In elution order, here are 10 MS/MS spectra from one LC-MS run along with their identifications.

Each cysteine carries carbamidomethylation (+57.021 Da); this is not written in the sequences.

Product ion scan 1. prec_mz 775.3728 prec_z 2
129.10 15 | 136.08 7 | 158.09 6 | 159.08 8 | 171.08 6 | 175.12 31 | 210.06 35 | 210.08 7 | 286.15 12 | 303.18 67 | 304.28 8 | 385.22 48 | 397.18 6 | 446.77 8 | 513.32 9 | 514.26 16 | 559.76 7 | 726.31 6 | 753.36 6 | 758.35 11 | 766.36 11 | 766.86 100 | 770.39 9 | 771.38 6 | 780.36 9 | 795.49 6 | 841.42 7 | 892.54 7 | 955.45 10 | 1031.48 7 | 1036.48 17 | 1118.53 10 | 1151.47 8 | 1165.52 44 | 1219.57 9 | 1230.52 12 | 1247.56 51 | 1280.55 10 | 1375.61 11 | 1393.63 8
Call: RIDEQQANYEQR, 99%
Mass error: +1.9 ppm; Explained intensity: 74%
Peak annotations:
p-NH3(2+): 766.86
y2: 303.18
b10: 1247.56
b3: 385.22
y9: 1165.52
y1: 175.12
y8: 1036.48
b4: 514.26
y2-NH3: 286.15
p-H2O(2+): 766.36
b11: 1375.61
b9: 1118.53
b8: 955.45
y10: 1280.55
a10: 1219.57
y6: 780.36
y11: 1393.63
b9(2+): 559.76
b7: 841.42
Imm-Y: 136.08
y1-NH3: 158.09
b6-NH3: 753.36

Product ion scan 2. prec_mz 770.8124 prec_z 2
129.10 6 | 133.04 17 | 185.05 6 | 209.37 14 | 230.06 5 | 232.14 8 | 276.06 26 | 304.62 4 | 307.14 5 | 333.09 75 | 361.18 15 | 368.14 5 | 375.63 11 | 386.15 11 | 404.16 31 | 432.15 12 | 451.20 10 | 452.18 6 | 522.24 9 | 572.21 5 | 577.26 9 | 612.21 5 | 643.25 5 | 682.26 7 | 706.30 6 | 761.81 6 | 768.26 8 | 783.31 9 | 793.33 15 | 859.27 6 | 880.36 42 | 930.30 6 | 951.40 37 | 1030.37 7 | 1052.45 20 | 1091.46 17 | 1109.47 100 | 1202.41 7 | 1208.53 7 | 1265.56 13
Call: CDGVGTASSETDEGR, 99%
Mass error: -0.3 ppm; Explained intensity: 76%
Peak annotations:
y11: 1109.47
b3: 333.09
y8: 880.36
y9: 951.40
a4: 404.16
b2: 276.06
y10: 1052.45
a1: 133.04
y11-H2O: 1091.46
y3: 361.18
y7: 793.33
y13: 1265.56
b4: 432.15
y5: 577.26
y2: 232.14
y12: 1208.53
y6: 706.30
p-H2O(2+): 761.81
b6-H2O: 572.21
b7-H2O: 643.25

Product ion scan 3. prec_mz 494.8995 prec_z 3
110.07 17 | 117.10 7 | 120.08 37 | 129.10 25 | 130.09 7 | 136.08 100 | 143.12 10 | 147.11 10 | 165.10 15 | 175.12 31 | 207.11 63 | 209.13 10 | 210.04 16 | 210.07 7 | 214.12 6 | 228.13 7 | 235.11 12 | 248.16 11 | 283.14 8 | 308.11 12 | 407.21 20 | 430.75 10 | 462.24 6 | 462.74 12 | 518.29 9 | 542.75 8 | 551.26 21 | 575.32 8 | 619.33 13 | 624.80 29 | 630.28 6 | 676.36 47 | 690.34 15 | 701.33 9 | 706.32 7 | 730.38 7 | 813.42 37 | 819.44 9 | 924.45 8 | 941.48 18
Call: AYFCQHGTTLER, 99%
Mass error: +3.0 ppm; Explained intensity: 73%
Peak annotations:
Imm-Y: 136.08
a2: 207.11
y6: 676.36
y7: 813.42
Imm-F: 120.08
y1: 175.12
y10(2+): 624.80
y9(2+): 551.26
y7(2+): 407.21
y8: 941.48
Imm-H: 110.07
y5: 619.33
internal-FC: 308.11
y8-NH3(2+): 462.74
b2: 235.11
y3(2+): 209.13
y4: 518.29
y9-NH3(2+): 542.75
y8-NH3: 924.45
y11(2+): 706.32
y8-H2O(2+): 462.24

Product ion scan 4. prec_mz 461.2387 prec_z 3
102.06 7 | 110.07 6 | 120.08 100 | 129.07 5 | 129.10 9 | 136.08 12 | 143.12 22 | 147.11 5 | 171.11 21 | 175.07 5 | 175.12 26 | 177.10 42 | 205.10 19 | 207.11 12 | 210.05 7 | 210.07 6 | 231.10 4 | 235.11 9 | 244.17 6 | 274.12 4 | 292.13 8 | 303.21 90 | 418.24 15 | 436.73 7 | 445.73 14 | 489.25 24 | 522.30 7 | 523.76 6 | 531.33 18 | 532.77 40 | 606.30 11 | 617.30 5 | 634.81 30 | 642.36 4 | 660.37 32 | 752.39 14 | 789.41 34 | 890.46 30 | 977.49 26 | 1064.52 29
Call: LGFSSTEEIDKR, 99%
Mass error: +4.2 ppm; Explained intensity: 89%
Peak annotations:
Imm-F: 120.08
y2: 303.21
internal-GF-CO: 177.10
y9(2+): 532.77
y6: 789.41
y5: 660.37
y7: 890.46
y11(2+): 634.81
y9: 1064.52
y8: 977.49
y1: 175.12
y8(2+): 489.25
a2: 143.12
b2: 171.11
internal-GF: 205.10
y4: 531.33
y3: 418.24
y7(2+): 445.73
internal-FS-CO: 207.11
y10(2+): 606.30
internal-FS: 235.11
internal-GFS: 292.13
Imm-E: 102.06
y7-H2O(2+): 436.73
y9-H2O(2+): 523.76
internal-SS: 175.07
y5-H2O: 642.36
internal-GFS-H2O: 274.12
internal-TE: 231.10

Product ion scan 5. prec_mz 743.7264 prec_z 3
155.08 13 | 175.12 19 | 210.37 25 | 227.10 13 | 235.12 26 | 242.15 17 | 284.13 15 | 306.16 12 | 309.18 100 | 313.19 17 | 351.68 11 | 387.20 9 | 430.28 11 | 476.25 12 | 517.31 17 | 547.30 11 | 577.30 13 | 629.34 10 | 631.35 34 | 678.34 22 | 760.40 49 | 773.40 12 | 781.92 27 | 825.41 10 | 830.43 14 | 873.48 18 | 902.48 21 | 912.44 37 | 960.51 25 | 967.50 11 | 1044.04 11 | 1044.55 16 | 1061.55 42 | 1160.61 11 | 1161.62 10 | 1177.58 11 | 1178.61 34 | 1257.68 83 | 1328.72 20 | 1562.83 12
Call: AAGPEGALPHAPVTSLENSAALR, 99%
Mass error: +1.1 ppm; Explained intensity: 60%
Peak annotations:
y12: 1257.68
y7: 760.40
y10: 1061.55
y6: 631.35
y15(2+): 781.92
internal-PH: 235.12
y9: 960.51
y18(2+): 902.48
y13: 1328.72
y1: 175.12
y8: 873.48
y5: 517.31
internal-GAL: 242.15
y21(2+) M+1: 1044.55
internal-GPE: 284.13
internal-GP: 155.08
internal-PE: 227.10
y15-NH3(2+): 773.40
y15: 1562.83
internal-PHA: 306.16
y21(2+): 1044.04
y11: 1160.61
y4: 430.28
y12(2+): 629.34

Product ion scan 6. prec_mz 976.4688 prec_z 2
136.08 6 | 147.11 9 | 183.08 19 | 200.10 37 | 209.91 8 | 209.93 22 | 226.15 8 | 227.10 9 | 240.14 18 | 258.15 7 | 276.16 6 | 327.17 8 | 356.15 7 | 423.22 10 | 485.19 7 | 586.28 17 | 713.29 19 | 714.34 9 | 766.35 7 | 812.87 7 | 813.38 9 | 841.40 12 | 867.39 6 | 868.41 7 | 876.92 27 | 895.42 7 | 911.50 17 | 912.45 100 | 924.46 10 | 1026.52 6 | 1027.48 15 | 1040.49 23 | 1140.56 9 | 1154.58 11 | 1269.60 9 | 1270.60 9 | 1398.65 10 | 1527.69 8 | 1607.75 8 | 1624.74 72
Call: AQKPEEELDPTQYFEK, 99%
Mass error: +1.0 ppm; Explained intensity: 79%
Peak annotations:
y7: 912.45
y13: 1624.74
b2: 200.10
y14(2+): 876.92
b9: 1040.49
b2-NH3: 183.08
internal-PEEELD: 713.29
y4: 586.28
y8: 1027.48
y3: 423.22
y11: 1398.65
y10 M+1: 1270.60
internal-PE: 227.10
y10: 1269.60
y9: 1140.56
y1: 147.11
y13(2+) M+1: 813.38
y5: 714.34
y12: 1527.69
internal-KP: 226.15
internal-PTQ: 327.17
internal-PEEE: 485.19
y2-H2O: 258.15
y14-NH3(2+): 868.41
y7-NH3: 895.42
y13(2+): 812.87
Imm-Y: 136.08
y2: 276.16

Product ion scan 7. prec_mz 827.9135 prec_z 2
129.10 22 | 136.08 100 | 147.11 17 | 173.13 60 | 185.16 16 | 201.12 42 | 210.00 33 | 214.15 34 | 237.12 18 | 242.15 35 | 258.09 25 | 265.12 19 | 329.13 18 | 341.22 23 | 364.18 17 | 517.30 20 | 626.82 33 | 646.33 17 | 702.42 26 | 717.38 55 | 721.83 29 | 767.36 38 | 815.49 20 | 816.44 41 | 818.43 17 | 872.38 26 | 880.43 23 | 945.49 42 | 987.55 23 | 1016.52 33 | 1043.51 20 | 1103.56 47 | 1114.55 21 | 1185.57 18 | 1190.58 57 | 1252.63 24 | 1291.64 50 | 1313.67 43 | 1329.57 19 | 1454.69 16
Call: SLYTSSAEVAEELQK, 99%
Mass error: +1.6 ppm; Explained intensity: 54%
Peak annotations:
Imm-Y: 136.08
a2: 173.13
y11: 1190.58
y6: 717.38
y12: 1291.64
y10: 1103.56
y8: 945.49
b2: 201.12
y7: 816.44
y9: 1016.52
y1-H2O: 129.10
y4: 517.30
internal-YT: 265.12
internal-YT-CO: 237.12
y1: 147.11
b3: 364.18
y5: 646.33
y13: 1454.69
Likely interfering peptide: QLVGGPDGDLGSNALLK/2 at m/z 827.44, with b2 242.15, b3 341.22, y8 815.49, y10 987.55, y14 1313.67

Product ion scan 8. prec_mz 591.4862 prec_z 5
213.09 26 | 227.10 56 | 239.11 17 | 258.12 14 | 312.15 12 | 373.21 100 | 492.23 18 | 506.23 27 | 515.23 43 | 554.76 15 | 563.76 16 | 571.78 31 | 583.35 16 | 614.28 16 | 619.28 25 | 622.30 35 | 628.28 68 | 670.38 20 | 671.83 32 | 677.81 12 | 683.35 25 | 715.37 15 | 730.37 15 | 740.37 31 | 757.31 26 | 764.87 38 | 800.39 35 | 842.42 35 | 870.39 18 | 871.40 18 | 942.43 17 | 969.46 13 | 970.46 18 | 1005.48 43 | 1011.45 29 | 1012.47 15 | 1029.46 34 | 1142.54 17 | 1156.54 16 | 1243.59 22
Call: EKDHVEGFSPEVAWVTHYGDSPLPEK, 99%
Mass error: +0.5 ppm; Explained intensity: 72%
Peak annotations:
y3: 373.21
b11(2+): 628.28
internal-PE: 227.10
b9(2+): 515.23
y9: 1005.48
y13(2+): 764.87
y11(2+): 622.30
y14(2+): 800.39
y8: 842.42
b9: 1029.46
y12(2+): 671.83
y10(2+): 571.78
b9-H2O: 1011.45
b9-H2O(2+): 506.23
b11-H2O(2+): 619.28
y11: 1243.59
y6: 670.38
internal-TH: 239.11
y10: 1142.54
b8: 942.43
b10(2+): 563.76
b10-H2O(2+): 554.76
internal-AW: 258.12
b12(2+): 677.81

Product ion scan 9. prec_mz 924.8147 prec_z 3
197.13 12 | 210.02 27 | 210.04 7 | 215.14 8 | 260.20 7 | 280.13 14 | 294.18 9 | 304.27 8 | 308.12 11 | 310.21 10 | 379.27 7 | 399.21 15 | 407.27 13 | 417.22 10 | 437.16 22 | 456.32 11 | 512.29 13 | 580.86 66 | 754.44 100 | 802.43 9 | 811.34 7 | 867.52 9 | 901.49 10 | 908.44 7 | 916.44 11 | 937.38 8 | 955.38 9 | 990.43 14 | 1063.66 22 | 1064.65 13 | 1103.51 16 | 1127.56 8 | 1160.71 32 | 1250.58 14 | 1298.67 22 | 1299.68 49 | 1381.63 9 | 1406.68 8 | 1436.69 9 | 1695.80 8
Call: AMLTIQPDYGYGASGSPPVIPPNSVLK, 90%
Mass error: +0.7 ppm; Explained intensity: 51%
Peak annotations:
y7: 754.44
y11(2+): 580.86
y11: 1160.71
y10: 1063.66
b4-H2O: 399.21
b5-H2O: 512.29
internal-PPVI: 407.27
internal-PV: 197.13
internal-PVI: 310.21
b4: 417.22
internal-PPV: 294.18
b13: 1381.63
y8: 867.52
y4-NH3(2+): 215.14
y2: 260.20

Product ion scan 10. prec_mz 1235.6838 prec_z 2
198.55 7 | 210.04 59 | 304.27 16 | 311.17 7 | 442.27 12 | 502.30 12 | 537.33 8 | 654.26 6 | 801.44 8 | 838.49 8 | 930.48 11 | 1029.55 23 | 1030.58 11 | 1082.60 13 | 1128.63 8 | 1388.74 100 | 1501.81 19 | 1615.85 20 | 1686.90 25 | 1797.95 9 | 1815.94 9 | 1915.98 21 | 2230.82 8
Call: ISLAGLTQANLPYVVEAIDEVVR, 99%
Mass error: +2.1 ppm; Explained intensity: 69%
Peak annotations:
y12: 1388.74
y15: 1686.90
y9: 1029.55
y17: 1915.98
y14: 1615.85
y13: 1501.81
b11: 1082.60
b5: 442.27
y4: 502.30
y8: 930.48
y16-NH3: 1797.95
y10: 1128.63
y7: 801.44
b6-H2O: 537.33

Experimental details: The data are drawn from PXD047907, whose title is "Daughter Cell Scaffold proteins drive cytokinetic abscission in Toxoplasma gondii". The sample was taken from Toxoplasma gondii GT1. For digestion, trypsin was used. MS used: Q Exactive.